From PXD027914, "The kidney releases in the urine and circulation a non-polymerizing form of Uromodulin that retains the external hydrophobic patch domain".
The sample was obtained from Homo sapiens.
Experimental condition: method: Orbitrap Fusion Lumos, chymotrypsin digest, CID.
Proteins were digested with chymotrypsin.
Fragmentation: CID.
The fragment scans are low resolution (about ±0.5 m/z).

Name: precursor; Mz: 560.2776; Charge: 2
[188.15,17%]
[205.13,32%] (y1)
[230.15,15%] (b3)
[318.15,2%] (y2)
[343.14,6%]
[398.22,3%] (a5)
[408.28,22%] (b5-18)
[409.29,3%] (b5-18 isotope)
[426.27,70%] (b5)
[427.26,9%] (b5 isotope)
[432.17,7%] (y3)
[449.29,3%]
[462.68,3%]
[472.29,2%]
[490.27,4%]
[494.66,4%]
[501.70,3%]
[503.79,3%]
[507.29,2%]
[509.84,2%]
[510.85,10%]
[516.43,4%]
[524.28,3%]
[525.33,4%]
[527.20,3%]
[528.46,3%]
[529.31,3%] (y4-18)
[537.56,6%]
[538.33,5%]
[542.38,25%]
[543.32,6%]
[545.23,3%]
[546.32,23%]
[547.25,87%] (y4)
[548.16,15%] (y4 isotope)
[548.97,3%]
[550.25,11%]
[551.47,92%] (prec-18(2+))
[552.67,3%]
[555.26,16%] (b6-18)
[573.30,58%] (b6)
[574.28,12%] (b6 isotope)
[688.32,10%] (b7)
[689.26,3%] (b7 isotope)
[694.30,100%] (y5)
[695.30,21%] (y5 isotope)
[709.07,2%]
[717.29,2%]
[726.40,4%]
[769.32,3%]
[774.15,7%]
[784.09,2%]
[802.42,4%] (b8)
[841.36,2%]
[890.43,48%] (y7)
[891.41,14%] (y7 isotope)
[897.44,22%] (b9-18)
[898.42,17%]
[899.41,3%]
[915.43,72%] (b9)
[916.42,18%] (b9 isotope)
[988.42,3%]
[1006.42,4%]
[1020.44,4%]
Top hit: GATPVFDNIW - 50%; else GATPVFDNLW - 50%
These differ only by I and L, which have the same mass.